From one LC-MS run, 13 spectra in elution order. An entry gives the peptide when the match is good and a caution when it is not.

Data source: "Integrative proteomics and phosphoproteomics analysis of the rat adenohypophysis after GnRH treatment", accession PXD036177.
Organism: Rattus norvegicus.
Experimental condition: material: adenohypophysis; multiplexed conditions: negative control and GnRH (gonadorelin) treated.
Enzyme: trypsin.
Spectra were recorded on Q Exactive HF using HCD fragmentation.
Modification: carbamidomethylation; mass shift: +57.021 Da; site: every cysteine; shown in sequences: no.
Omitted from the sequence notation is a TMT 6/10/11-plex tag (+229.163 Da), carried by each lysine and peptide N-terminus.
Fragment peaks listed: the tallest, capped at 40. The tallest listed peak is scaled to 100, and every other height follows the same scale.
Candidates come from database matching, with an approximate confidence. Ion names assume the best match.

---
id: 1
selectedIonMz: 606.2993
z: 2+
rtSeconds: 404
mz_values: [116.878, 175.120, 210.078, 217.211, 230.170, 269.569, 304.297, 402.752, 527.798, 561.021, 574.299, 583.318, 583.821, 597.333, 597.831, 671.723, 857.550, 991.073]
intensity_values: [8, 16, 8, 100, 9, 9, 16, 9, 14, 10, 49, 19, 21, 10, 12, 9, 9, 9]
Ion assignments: nothing assigned
Rank 1: none found
Measured neutral mass: 1210.584 Da

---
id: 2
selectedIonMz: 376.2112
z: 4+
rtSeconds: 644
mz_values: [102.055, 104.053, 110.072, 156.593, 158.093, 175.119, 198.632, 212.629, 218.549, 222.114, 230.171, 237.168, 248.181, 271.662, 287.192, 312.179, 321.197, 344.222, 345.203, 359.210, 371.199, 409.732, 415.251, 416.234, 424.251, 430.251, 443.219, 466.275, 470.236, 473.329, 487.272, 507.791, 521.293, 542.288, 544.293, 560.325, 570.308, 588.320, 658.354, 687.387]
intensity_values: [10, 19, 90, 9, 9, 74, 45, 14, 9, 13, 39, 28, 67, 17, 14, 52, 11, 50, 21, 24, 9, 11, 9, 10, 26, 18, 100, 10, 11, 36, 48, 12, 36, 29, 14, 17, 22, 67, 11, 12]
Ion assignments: nothing assigned
Rank 1: unidentified
Measured neutral mass: 1500.816 Da
A peptide near this m/z would explain some peaks: EAGTVMHR/3 at m/z 377.20, with y1 175.12, y2 312.18, b2 430.25, y3 443.22, b3 487.27, y4 542.29, b4 588.32, b5 687.39

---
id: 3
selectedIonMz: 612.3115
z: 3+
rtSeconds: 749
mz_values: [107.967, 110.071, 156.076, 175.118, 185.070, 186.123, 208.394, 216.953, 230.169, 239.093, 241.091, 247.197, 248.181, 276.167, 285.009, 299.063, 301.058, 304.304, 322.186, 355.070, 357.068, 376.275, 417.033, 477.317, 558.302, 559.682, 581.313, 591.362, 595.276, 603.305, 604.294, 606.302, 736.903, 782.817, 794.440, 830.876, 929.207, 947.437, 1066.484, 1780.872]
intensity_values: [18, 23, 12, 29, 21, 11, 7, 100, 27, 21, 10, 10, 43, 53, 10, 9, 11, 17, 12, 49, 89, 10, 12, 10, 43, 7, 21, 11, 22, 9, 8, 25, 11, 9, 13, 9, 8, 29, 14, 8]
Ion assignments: nothing assigned
Rank 1: not identified
Measured neutral mass: 1833.913 Da

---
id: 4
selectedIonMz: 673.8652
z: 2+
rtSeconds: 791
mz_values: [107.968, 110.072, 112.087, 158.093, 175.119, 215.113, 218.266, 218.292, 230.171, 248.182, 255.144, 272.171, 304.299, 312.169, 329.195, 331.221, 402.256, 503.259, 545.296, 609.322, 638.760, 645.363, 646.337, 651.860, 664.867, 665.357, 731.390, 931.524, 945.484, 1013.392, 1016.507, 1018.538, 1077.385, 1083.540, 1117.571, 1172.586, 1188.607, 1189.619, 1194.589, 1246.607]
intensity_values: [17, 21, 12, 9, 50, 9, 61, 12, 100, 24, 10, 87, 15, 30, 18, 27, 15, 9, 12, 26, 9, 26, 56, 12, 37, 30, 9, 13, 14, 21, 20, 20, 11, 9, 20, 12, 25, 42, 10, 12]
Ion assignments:
- 175.12: y1
- 329.20: y3
- 503.26: y5
- 945.48: y10
- 1016.51: y11
- 331.22: b1
- 402.26: b2
- 731.39: b6
- 1018.54: b9
- 158.09: y1-17
- 215.11: y2-17
- 312.17: y3-17
- 664.87: precursor-18^2
- 665.36: precursor-17^2
- 112.09: Imm-R-17
- 230.17: tag ion
Rank 1: TAGQGSISSPGR
Conf.: 85%
Not ruled out: another sequence or form [15%]
Calculated monoisotopic mass: 1345.7153 Da
Bonds covered: 6 of 11
Measured neutral mass: 1345.716 Da
Order not fixed by the main ion series: G3-S6, P10-G11

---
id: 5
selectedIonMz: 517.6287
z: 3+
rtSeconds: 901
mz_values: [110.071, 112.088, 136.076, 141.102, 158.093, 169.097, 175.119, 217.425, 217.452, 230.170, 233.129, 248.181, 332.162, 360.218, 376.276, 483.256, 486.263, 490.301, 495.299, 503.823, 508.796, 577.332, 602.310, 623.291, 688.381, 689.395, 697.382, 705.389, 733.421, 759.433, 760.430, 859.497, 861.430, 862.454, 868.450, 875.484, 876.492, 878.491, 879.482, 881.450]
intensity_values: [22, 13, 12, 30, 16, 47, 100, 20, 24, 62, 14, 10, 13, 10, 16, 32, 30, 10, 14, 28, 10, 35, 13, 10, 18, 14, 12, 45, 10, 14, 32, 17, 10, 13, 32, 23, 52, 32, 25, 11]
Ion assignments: nothing assigned
Rank 1: no reliable match
Measured neutral mass: 1549.864 Da

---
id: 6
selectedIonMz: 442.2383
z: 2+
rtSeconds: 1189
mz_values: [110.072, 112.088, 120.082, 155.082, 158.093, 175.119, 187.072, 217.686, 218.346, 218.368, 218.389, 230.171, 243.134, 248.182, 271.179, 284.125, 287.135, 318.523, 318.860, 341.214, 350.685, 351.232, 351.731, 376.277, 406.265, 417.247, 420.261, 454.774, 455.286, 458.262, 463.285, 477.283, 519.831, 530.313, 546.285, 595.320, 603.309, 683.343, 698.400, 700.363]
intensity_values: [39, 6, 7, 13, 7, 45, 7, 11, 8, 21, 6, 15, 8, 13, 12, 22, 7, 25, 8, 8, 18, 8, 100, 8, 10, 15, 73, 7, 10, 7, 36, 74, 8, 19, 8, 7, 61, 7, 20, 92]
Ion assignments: nothing assigned
Rank 1: unassigned
Measured neutral mass: 882.462 Da

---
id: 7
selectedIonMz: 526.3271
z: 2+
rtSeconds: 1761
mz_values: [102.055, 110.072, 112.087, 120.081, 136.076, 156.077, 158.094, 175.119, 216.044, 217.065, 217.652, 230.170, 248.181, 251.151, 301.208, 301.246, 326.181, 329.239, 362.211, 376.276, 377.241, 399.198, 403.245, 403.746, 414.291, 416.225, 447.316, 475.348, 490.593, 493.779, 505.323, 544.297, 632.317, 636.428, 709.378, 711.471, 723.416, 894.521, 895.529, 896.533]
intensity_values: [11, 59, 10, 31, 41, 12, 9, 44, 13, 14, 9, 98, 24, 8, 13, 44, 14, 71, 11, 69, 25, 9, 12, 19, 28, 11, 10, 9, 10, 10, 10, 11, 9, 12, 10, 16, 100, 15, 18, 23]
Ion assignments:
- 175.12: y1
- 416.23: y4
- 723.42: y7
- 362.21: y7^2
- 329.24: b1
- 636.43: b4
- 158.09: y1-17
- 399.20: y4-17
- 301.25: a1
- 112.09: Imm-R-17
- 230.17: tag ion
Rank 1: VPPLPSGR
Conf.: 35%
Not ruled out: another sequence or form [65%]
Measured neutral mass: 1050.640 Da

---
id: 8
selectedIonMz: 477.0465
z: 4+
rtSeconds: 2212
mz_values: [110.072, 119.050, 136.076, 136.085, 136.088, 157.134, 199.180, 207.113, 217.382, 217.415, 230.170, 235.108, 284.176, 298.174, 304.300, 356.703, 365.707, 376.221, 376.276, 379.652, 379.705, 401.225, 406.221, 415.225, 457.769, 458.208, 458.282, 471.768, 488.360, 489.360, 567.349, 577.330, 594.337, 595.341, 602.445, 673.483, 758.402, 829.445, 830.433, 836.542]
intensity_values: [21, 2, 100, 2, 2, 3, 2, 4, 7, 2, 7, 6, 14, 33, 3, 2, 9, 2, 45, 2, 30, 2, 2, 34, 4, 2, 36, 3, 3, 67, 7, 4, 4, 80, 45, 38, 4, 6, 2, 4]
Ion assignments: nothing assigned
Rank 1: no peptide assigned
Measured neutral mass: 1904.157 Da

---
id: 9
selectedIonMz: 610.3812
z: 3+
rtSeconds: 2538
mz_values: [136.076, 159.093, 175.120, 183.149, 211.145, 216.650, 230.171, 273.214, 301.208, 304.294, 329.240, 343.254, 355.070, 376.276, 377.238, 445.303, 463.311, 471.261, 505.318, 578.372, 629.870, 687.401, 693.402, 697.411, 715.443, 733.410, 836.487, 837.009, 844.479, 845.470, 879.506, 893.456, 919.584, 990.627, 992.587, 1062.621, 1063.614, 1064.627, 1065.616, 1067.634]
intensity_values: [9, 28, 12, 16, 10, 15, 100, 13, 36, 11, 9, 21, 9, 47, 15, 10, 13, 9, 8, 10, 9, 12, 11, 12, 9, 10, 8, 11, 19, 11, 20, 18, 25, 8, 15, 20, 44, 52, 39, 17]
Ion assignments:
- 175.12: y1
- 715.44: y7
- 629.87: b8^2
- 230.17: tag ion
Rank 1: KLEAVDSGLVALR
Conf.: 55%
Not ruled out: another sequence or form [45%]
Measured neutral mass: 1828.122 Da

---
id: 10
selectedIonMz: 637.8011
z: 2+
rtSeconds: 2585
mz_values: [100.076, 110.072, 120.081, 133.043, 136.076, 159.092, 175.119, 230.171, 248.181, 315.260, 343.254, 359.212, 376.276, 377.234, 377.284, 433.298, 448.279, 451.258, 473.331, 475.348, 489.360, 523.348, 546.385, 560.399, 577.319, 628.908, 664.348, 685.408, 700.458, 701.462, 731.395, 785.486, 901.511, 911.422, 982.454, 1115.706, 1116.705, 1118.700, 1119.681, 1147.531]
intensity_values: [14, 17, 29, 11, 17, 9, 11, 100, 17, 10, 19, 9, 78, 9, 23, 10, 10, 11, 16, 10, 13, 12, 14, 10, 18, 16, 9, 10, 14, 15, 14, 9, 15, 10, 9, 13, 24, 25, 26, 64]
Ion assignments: nothing assigned
Rank 1: unassigned
Measured neutral mass: 1273.588 Da

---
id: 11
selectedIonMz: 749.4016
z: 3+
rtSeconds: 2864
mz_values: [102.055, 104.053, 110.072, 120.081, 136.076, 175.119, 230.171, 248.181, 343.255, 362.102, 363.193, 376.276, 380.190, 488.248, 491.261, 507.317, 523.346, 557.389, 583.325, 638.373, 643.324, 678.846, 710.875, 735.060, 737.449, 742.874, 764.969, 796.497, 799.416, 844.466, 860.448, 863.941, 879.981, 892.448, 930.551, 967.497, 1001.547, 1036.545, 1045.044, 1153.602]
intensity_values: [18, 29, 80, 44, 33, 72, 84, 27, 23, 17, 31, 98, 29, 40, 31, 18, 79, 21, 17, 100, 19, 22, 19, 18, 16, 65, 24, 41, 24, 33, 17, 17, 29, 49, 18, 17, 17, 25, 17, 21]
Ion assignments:
- 175.12: y1
- 488.25: y4
- 380.19: y6^2
- 343.26: b1
- 557.39: b3
- 930.55: b6
- 879.98: b13^2
- 1036.55: b16^2
- 102.06: Imm-E
- 120.08: Imm-F
- 230.17: tag ion
Rank 1: LITPFELTVEDRDTPDR
Conf.: 85%
Not ruled out: another sequence or form [15%]
Calculated monoisotopic mass: 2245.1793 Da
Bonds covered: 6 of 16
Measured neutral mass: 2245.183 Da
Order not fixed by the main ion series: I2-T3, P4-E6, L7-D11, R12-D13, T14-D16

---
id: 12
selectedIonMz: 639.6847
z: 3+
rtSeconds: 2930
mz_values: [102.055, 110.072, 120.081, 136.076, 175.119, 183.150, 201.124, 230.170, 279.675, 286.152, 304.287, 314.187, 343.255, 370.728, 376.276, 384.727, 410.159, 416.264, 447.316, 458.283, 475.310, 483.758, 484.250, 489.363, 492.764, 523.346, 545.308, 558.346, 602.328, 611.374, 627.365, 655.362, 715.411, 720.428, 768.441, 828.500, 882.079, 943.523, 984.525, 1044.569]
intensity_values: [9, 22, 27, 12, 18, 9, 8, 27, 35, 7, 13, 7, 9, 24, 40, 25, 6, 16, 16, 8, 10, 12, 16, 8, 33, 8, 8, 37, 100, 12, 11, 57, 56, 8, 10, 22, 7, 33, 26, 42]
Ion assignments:
- 376.28: y1
- 343.26: b1
- 370.73: b5^2
- 984.53: b7
- 492.76: b7^2
- 483.76: b7-18^2
- 484.25: b7-17^2
- 102.06: Imm-E
- 230.17: tag ion
Rank 1: LPRGSEDLADEEK
Conf.: 45%
Not ruled out: another sequence or form [55%]
Measured neutral mass: 1916.032 Da

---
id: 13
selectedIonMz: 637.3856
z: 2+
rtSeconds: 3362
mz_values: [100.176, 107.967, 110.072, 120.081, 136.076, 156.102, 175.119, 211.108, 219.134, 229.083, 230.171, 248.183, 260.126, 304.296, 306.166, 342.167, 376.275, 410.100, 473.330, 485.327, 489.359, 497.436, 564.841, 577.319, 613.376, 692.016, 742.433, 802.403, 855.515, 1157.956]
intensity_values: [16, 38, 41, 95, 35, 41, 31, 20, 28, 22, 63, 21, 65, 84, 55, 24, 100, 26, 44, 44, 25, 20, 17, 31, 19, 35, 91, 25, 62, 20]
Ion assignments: nothing assigned
Rank 1: not identified
Measured neutral mass: 1272.757 Da